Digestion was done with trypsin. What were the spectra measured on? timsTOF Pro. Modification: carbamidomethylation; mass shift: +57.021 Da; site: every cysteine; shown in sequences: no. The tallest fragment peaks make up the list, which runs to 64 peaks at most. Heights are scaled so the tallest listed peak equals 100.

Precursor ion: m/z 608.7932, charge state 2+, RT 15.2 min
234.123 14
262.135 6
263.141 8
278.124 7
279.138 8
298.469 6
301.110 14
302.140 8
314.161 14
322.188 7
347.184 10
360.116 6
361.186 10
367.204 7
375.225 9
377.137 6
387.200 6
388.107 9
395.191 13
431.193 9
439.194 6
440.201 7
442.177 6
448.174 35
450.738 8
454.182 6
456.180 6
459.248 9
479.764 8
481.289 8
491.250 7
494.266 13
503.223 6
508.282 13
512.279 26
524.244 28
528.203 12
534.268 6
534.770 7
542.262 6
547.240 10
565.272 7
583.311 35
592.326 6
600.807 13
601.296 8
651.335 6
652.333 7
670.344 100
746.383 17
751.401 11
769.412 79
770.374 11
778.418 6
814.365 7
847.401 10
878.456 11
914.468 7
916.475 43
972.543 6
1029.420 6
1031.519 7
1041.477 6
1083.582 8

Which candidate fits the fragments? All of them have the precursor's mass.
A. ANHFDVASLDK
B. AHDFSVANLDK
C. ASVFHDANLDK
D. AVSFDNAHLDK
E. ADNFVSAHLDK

(E)
Count of matched b and y ions: 3 for A, 2 for B, 3 for C, 4 for D and 9 for E.

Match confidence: near certain, 99%
Peak identities: 262.14 (y2) | 375.23 (y3) | 512.28 (y4) | 583.31 (y5) | 670.34 (y6) | 769.41 (y7) | 916.48 (y8) | 301.11 (b3) | 448.17 (b4) | 547.24 (b5) | 494.27 (y4-H2O) | 652.33 (y6-H2O) | 751.40 (y7-H2O)